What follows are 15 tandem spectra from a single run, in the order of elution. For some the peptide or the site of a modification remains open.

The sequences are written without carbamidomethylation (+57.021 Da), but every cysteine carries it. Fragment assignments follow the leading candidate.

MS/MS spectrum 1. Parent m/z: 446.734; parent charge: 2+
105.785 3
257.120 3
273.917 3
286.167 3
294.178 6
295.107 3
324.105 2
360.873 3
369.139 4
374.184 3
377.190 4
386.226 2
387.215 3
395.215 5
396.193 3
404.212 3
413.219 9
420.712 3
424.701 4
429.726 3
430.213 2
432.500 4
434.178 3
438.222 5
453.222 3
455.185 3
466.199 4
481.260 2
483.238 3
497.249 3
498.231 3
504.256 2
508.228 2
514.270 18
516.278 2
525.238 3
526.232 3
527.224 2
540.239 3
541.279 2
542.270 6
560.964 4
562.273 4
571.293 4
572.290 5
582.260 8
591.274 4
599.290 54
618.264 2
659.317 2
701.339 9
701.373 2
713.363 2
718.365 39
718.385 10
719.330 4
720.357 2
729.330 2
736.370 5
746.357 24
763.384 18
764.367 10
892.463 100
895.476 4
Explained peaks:
| m/z | ion |
|---|---|
| 294.178 | y2+ +FK |
| 736.370 | y6+ |
| 413.219 | b3+ +RQQ |
| 542.270 | b4+ +E |
| 599.290 | b5+ +G |
| 746.357 | b6+ +F |
| 591.274 | y5-NH3+ |
| 718.365 | y6-H2O+ |
| 719.330 | y6-NH3+ |
| 395.215 | b3-H2O+ |
| 396.193 | b3-NH3+ |
| 525.238 | b4-NH3+ |
| 582.260 | b5-NH3+ |
| 729.330 | b6-NH3+ |
| 514.270 | a4+ |
| 571.293 | a5+ |
| 438.222 | parent-NH3++ |
| 892.463 | parent+ |
Leading candidate: RQQEGFK (good)
PTMs: none
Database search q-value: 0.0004

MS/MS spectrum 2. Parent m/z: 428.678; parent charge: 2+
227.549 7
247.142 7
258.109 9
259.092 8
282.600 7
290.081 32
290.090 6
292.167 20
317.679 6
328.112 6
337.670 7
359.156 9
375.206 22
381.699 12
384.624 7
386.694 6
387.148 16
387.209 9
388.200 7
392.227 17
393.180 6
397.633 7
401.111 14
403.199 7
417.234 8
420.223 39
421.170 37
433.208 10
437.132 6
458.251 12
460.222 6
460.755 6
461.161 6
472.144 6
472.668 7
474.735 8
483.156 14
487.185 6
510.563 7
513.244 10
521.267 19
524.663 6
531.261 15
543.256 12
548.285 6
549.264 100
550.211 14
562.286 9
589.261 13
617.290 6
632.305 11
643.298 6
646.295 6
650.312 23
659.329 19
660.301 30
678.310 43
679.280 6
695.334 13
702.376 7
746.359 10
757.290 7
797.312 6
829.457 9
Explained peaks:
| m/z | ion |
|---|---|
| 437.132 | y3+ +EEC |
| 292.167 | b2+ +KY |
| 420.223 | b4+ +GA |
| 549.264 | b5+ +E |
| 678.310 | b6+ +E |
| 290.081 | y2-H2O+ |
| 403.199 | b4-NH3+ |
| 531.261 | b5-H2O+ |
| 660.301 | b6-H2O+ |
| 392.227 | a4+ |
| 650.312 | a6+ |
| 258.109 | int. GAE |
| 387.148 | int. GAEE |
| 421.170 | int. YGAE |
Leading candidate: KYGAEEC (fair)

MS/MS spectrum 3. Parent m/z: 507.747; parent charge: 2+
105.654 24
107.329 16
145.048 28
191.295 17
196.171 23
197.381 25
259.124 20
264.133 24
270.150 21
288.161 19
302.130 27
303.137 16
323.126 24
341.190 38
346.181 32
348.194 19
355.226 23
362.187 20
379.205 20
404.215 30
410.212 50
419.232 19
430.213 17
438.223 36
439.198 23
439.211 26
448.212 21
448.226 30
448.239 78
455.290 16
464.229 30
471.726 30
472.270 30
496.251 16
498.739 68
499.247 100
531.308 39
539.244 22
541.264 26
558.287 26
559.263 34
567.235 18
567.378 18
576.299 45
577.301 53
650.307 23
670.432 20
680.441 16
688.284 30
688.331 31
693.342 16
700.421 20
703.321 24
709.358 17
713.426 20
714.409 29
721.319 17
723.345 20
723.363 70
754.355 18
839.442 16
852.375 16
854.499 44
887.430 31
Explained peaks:
| m/z | ion |
|---|---|
| 448.239 | y4+ |
| 576.299 | y5+ +Q |
| 723.363 | y6+ +F |
| 362.187 | y6++ |
| 439.198 | b3+ +QYF |
| 558.287 | y5-H2O+ |
| 264.133 | a2+ |
| 498.739 | parent-H2O++ |
Leading candidate: QYFQTAEK (good)
PTMs: none
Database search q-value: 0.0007
Species: Homo sapiens

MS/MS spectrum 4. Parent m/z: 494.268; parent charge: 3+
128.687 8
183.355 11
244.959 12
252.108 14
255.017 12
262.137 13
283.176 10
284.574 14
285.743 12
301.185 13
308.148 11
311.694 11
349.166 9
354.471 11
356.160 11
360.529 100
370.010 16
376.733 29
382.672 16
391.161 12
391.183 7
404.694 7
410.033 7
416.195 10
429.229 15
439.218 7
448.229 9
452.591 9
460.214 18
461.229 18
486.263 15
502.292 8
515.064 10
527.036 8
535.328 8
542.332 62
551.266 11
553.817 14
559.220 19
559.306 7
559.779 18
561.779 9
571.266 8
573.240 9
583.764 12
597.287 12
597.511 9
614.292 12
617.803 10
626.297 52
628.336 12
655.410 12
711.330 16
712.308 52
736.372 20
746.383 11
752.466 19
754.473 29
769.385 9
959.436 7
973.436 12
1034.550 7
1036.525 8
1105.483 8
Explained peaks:
| m/z | ion |
|---|---|
| 301.185 | y3+ +PGK |
| 542.332 | y5+ +LQ |
| 655.410 | y6+ +L |
| 752.466 | y7+ +P |
| 376.733 | y7++ |
| 502.292 | y9++ +HN |
| 308.148 | b5++ |
| 283.176 | y3-H2O+ |
| 460.214 | b4-H2O+ |
| 597.287 | b5-H2O+ |
| 711.330 | b6-H2O+ |
| 712.308 | b6-NH3+ |
| 356.160 | b6-H2O++ |
| 404.694 | b7-H2O++ |
| 461.229 | b8-H2O++ |
| 1034.550 | b9-H2O+ |
Leading candidate: QTFTHNPLLQPGK (firm)
PTMs: none
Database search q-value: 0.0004
Species: Homo sapiens

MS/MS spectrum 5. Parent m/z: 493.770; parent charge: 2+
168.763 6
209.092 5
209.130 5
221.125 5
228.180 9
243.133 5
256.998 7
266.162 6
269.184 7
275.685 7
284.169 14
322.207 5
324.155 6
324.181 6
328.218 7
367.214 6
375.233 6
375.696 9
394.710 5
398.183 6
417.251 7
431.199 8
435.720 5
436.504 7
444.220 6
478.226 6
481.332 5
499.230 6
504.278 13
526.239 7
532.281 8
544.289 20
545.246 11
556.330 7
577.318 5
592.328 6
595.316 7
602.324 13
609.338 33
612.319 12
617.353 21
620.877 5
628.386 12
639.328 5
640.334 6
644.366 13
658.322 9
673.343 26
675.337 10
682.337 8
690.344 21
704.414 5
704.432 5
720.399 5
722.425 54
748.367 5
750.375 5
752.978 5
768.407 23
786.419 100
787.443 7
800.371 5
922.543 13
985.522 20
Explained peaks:
| m/z | ion |
|---|---|
| 284.169 | y2+ +HK |
| 431.199 | y3+ +M[+15.9949] |
| 544.289 | y4+ +I |
| 673.343 | y5+ +E |
| 786.419 | y6+ +L |
| 556.330 | b5+ |
| 266.162 | y2-H2O+ |
| 768.407 | y6-H2O+ |
| 398.183 | int. IM[+15.9949]H |
Leading candidate: SILEIM[+15.9949]HK (firm)
PTMs: oxidation on M6
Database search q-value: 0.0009
Species: Homo sapiens

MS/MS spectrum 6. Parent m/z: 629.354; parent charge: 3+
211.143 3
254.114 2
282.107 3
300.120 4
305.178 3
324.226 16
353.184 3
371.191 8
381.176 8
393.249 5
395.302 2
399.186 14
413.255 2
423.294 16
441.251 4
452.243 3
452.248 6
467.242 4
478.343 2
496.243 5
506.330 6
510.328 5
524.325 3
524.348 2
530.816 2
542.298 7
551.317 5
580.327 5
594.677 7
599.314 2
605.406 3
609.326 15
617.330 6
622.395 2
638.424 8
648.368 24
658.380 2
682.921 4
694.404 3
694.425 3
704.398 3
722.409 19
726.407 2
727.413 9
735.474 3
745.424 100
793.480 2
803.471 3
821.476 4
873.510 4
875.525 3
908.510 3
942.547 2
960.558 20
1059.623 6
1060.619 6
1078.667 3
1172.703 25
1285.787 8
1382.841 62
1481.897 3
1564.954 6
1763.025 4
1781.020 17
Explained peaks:
| m/z | ion |
|---|---|
| 305.178 | y3+ +TGK |
| 803.471 | y9+ |
| 821.476 | y16++ |
| 542.298 | b9++ |
| 648.368 | b11++ +LV |
| 727.413 | b13++ +GT |
Leading candidate: LMARQRPVMLVGTAGTGK (good)
PTMs: none
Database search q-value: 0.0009
Species: Homo sapiens

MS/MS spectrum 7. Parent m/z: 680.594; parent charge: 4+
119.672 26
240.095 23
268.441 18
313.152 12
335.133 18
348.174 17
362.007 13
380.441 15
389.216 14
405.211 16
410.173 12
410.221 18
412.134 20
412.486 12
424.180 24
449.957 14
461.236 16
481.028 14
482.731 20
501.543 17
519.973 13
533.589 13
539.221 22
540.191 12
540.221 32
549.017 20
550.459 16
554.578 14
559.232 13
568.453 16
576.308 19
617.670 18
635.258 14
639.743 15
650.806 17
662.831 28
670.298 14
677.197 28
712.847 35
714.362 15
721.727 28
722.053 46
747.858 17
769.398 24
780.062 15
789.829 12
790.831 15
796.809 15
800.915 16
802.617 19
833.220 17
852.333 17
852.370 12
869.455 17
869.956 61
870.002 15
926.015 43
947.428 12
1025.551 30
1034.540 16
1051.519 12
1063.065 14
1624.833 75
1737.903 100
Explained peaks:
| m/z | ion |
|---|---|
| 389.216 | y3+ +VDR |
| 576.308 | y9++ |
| 712.847 | y12++ +TGD |
| 769.398 | y13++ +L |
| 1624.833 | y14+ +S |
| 1737.903 | y15+ +L |
| 869.455 | y15++ |
| 926.015 | y16++ +I |
| 617.670 | y16+++ |
| 721.727 | y19+++ +PSQ |
| 240.095 | b2-NH3+ |
| 410.173 | b4-H2O+ |
| 539.221 | b5-H2O+ |
| 852.333 | b8-NH3+ |
| 313.152 | int. PSQ |
Leading candidate: QQGNEPSQILSLTGDRVPLHCVDR (good)
PTMs: only the fixed ones
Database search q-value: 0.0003
Species: Homo sapiens

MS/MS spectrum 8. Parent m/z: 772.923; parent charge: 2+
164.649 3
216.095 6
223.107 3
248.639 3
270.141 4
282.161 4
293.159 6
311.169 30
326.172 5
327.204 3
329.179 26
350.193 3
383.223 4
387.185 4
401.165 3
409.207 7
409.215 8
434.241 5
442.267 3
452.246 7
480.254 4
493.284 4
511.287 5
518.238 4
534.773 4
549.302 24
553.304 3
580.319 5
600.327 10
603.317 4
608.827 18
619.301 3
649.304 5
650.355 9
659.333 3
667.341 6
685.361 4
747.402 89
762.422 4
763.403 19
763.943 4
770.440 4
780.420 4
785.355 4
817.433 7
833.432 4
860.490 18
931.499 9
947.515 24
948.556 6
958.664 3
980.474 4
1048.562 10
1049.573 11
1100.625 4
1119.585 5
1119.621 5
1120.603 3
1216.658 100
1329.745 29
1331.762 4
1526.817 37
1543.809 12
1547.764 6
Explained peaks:
| m/z | ion |
|---|---|
| 452.246 | y4+ |
| 549.302 | y5+ +P |
| 650.355 | y6+ +T |
| 747.402 | y7+ +P |
| 860.490 | y8+ +I |
| 947.515 | y9+ +S |
| 1048.562 | y10+ +T |
| 1119.621 | y11+ +A |
| 1216.658 | y12+ +P |
| 608.827 | y12++ |
| 1329.745 | y13+ +L |
| 216.095 | b2+ +QS |
| 329.179 | b3+ +L |
| 685.361 | b7+ |
| 434.241 | y4-H2O+ |
| 600.327 | y12-NH3++ |
| 311.169 | b3-H2O+ |
| 409.207 | b4-NH3+ |
| 480.254 | b5-NH3+ |
| 580.319 | b6-H2O+ |
| 667.341 | b7-H2O+ |
| 780.420 | b8-H2O+ |
| 1049.573 | y10+ isotope |
Leading candidate: QSLPATSIPTPASFK (firm)
PTMs: none
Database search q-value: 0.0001
Species: Homo sapiens

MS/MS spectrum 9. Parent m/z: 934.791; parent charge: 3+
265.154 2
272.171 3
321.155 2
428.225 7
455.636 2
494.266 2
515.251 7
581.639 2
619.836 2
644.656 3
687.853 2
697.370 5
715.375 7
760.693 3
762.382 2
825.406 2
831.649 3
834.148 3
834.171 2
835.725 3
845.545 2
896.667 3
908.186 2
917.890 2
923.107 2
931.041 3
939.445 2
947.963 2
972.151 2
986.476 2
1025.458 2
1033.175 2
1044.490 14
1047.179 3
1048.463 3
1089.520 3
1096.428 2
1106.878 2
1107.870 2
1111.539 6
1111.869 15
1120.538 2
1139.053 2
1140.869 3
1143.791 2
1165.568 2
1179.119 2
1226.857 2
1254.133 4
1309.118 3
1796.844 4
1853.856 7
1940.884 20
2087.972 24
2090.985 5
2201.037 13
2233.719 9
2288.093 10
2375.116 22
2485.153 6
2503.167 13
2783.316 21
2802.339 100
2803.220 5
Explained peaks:
| m/z | ion |
|---|---|
| 1796.844 | y15+ |
| 1853.856 | y16+ +G |
| 1940.884 | y17+ +S |
| 2087.972 | y18+ +F |
| 1044.490 | y18++ |
| 2201.037 | y19+ +I |
| 2288.093 | y20+ +S |
| 2375.116 | y21+ +S |
| 2503.167 | y22+ +Q |
| 428.225 | b3+ +WLQ |
| 515.251 | b4+ +S |
| 715.375 | b6+ +SI |
| 2485.153 | y22-H2O+ |
| 697.370 | b6-H2O+ |
| 272.171 | a2+ |
| 2802.339 | parent+ |
Leading candidate: WLQSSIFSGGLQTSQIHYSYNEEK (good)
PTMs: none
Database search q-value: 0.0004

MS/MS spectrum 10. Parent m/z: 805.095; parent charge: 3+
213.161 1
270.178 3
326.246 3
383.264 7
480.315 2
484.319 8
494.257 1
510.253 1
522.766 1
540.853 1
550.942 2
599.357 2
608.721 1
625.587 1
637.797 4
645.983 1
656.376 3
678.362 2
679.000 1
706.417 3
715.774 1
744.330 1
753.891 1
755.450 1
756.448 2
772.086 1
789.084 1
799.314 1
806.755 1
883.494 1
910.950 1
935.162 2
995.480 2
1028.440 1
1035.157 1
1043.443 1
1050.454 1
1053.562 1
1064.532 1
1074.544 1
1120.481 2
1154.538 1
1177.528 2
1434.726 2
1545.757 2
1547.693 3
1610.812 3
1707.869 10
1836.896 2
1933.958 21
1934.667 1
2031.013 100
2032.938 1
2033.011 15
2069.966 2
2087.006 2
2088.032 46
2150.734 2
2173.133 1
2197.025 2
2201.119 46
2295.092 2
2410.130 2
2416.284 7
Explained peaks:
| m/z | ion |
|---|---|
| 484.319 | y4+ |
| 599.357 | y5+ +D |
| 656.376 | y6+ +G |
| 755.450 | y7+ +V |
| 883.494 | y8+ +Q |
| 1610.812 | y14+ |
| 1707.869 | y15+ +P |
| 1836.896 | y16+ +E |
| 1933.958 | y17+ +P |
| 2031.013 | y18+ +P |
| 2088.032 | y19+ +G |
| 2201.119 | y20+ +L |
| 213.161 | b2+ +LV |
| 326.246 | b3+ +L |
| 383.264 | b4+ +G |
| 480.315 | b5+ +P |
| 706.417 | b7+ +PE |
Leading candidate: LVLGPPEPPFSHVCQVGDPVLR (firm)
PTMs: only the fixed ones
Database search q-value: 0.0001
Species: Homo sapiens

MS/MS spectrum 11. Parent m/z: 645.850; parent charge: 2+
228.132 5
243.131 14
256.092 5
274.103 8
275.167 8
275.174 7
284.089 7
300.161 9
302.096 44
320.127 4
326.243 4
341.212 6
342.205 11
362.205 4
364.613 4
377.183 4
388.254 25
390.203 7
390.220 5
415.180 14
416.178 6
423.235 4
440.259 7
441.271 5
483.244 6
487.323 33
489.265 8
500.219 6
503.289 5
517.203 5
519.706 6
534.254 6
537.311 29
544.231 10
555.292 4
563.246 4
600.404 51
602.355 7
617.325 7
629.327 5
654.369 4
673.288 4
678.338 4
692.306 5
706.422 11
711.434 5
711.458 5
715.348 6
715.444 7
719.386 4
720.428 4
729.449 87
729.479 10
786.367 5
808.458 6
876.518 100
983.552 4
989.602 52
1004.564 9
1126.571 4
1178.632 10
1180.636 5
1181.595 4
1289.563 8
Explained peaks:
| m/z | ion |
|---|---|
| 275.174 | y2+ +QK |
| 388.254 | y3+ +I |
| 487.323 | y4+ +V |
| 600.404 | y5+ +I |
| 729.449 | y6+ +E |
| 876.518 | y7+ +F |
| 989.602 | y8+ +L |
| 302.096 | b3+ +DGE |
| 415.180 | b4+ +L |
| 711.434 | y6-H2O+ |
| 284.089 | b3-H2O+ |
| 673.288 | b6-H2O+ |
| 786.367 | b7-H2O+ |
| 1126.571 | b10-H2O+ |
| 274.103 | a3+ |
| 243.131 | int. EL |
| 326.243 | int. IVI |
| 342.205 | int. EIV |
| 390.203 | int. ELF |
| 503.289 | int. LFEI |
Leading candidate: DGELFEIVIQK (firm)
PTMs: none
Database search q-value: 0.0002
Species: Homo sapiens

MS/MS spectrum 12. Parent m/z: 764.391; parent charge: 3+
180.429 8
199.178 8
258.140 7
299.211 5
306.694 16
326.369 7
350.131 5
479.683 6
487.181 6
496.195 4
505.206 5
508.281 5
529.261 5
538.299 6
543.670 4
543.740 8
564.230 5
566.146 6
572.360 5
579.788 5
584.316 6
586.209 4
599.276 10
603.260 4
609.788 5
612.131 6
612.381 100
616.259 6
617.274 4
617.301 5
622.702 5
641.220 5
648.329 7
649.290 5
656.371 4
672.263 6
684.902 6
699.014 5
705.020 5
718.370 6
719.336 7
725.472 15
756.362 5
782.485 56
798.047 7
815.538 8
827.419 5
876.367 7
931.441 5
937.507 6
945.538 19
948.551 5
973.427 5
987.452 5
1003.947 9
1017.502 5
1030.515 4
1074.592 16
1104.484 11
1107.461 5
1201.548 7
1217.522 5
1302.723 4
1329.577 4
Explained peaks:
| m/z | ion |
|---|---|
| 612.381 | y5+ |
| 306.694 | y5++ |
| 725.472 | y6+ +L |
| 782.485 | y7+ +G |
| 945.538 | y8+ +Y |
| 1074.592 | y9+ +E |
| 1302.723 | y11+ +DL |
| 603.260 | b5+ |
| 876.367 | b7+ +CL |
| 1104.484 | b9+ +LD |
| 1030.515 | y17-H2O++ |
| 1329.577 | b11-NH3+ |
Leading candidate: NVCQTCLLDLEYGLPIQVR (firm)
PTMs: only the fixed ones
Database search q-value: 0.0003
Species: Homo sapiens

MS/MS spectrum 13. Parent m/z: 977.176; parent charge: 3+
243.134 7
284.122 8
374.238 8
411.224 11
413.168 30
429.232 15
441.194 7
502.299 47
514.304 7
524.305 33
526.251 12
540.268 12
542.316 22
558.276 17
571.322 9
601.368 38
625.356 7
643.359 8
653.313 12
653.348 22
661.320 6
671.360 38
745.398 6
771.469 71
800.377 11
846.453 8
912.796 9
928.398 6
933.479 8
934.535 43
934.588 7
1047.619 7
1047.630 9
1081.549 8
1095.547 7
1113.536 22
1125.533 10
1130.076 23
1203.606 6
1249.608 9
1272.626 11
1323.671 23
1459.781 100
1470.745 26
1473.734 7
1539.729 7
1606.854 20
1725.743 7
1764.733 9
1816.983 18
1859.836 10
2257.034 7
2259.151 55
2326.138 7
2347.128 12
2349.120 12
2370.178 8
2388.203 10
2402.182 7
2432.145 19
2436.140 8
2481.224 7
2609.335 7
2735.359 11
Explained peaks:
| m/z | ion |
|---|---|
| 374.238 | y3+ +NLK |
| 502.299 | y5+ +GA |
| 601.368 | y6+ +V |
| 771.469 | y8+ +GI |
| 934.535 | y9+ +Y |
| 1047.619 | y10+ +L |
| 524.305 | y10++ |
| 1459.781 | y14+ |
| 1606.854 | y15+ +F |
| 1816.983 | y17+ +PL |
| 1081.549 | y20++ +SEE |
| 2259.151 | y21+ +P |
| 1130.076 | y21++ |
| 2388.203 | y22+ +E |
| 429.232 | b4+ |
| 542.316 | b5+ +I |
| 671.360 | b6+ +E |
| 1113.536 | b10+ |
| 1323.671 | b12+ +PL |
| 1470.745 | b13+ +F |
| 2370.178 | y22-H2O+ |
| 411.224 | b4-H2O+ |
| 653.348 | b6-H2O+ |
| 243.134 | int. IE |
| 284.122 | int. PAD |
| 413.168 | int. PADE |
| 526.251 | int. PADEL |
| 653.313 | int. PSEEPL |
Leading candidate: LDVTIEPSEEPLFPADELYGIVGANLK (firm)
PTMs: none
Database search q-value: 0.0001
Species: Homo sapiens

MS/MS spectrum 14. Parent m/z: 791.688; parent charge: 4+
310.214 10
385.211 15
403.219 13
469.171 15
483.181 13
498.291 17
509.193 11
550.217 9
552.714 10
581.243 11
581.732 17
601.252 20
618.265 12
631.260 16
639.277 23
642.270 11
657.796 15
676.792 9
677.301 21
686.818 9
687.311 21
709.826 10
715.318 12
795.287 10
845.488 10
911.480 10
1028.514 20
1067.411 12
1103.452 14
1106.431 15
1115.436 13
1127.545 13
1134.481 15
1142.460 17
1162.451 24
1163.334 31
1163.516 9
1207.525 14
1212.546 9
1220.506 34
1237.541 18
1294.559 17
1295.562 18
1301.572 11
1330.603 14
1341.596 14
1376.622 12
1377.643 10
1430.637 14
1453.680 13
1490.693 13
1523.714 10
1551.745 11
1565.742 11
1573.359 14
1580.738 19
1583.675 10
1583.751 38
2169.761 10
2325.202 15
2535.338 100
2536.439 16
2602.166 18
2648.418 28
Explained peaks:
| m/z | ion |
|---|---|
| 1127.545 | y10+ |
| 1028.514 | y18++ |
| 2325.202 | y21+ +LGV |
| 2535.338 | y23+ +PL |
| 2648.418 | y24+ +I |
| 403.219 | b4+ |
| 385.211 | b4-H2O+ |
| 498.291 | b5-H2O+ |
| 483.181 | int. TDEH |
Leading candidate: STLTLIPLLGVHEVVFAFVTDEHAQGTLR (good)
PTMs: none
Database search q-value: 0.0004
Species: Homo sapiens

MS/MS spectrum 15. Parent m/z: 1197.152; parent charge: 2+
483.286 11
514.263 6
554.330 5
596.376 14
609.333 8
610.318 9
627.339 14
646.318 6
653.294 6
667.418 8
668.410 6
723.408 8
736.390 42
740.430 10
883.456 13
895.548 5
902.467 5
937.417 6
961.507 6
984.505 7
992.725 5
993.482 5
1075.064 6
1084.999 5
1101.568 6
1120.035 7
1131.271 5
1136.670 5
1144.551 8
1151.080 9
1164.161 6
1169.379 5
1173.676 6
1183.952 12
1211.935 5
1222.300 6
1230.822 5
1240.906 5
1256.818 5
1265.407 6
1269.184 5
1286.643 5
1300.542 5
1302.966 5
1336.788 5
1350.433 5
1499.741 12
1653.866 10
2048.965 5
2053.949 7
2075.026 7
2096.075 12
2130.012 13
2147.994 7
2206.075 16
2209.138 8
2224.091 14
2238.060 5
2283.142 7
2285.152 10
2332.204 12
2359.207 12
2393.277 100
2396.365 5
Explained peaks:
| m/z | ion |
|---|---|
| 736.390 | y6+ |
| 883.456 | y7+ +F |
| 984.505 | y8+ +T |
| 1499.741 | y12+ |
| 2096.075 | y20+ |
| 2209.138 | y21+ +L |
| 483.286 | b6+ |
| 596.376 | b7+ +L |
| 667.418 | b8+ +A |
| 1136.670 | b13+ |
| 2393.277 | parent+ |
Leading candidate: AILAGGLAGGIEICITFPTEYVK (good)
PTMs: only the fixed ones
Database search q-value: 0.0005
Species: Homo sapiens

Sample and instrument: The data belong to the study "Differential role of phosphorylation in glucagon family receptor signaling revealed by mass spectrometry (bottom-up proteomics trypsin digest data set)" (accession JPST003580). Taxonomy: Homo sapiens. Sample details: strain: FreeStyle 293-F; material: cells; treatment: biotinylated GCGR antagonist; dose: 1 µM; time: 10 min. The peptides come from proteins digested with trypsin.